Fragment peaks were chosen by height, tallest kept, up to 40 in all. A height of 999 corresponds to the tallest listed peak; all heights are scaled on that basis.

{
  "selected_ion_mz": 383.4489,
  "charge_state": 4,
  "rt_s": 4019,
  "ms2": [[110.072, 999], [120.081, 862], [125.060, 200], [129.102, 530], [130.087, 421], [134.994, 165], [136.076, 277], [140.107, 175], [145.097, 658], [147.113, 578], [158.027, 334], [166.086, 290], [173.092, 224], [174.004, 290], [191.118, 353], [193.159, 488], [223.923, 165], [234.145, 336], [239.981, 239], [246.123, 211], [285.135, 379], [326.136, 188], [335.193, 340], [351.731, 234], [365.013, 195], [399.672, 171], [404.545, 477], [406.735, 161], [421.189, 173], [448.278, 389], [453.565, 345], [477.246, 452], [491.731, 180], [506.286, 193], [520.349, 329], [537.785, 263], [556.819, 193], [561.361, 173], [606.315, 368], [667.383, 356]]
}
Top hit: TAFHFDNHLLTSK - confident
Modified residues: none
Elemental formula: C70H103N19O20
Theoretical neutral mass: 1529.7627 Da
Precursor mass error: +2.5 ppm
Identified fragments:
| m/z | ion |
|---|---|
| 110.072 | H immonium |
| 120.081 | F immonium |
| 129.102 | y1-18 |
| 130.087 | y1-17 |
| 145.097 | a2 |
| 147.113 | y1 |
| 173.092 | b2 |
| 234.145 | y2 |
| 285.135 | int. FH |
| 335.193 | y3 |
| 404.545 | y10^3 |
| 406.735 | y7^2 |
| 448.278 | y4 |
| 453.565 | y11^3 |
| 477.246 | y12^3 |
| 537.785 | y9^2 |
| 561.361 | y5 |
| 606.315 | y10^2 |

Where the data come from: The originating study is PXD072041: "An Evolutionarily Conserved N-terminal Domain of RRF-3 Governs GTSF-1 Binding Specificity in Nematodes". Species in the dataset: Caenorhabditis briggsae and Pristionchus pacificus. Sample conditions: material: whole animals (gravid adults); genotype: wild type; treatment: IgG control (rabbit IgG); time: adult; extract: immunoprecipitation. The peptides come from proteins digested with trypsin. Instrument used: Q Exactive Plus. Fragmentation used: HCD.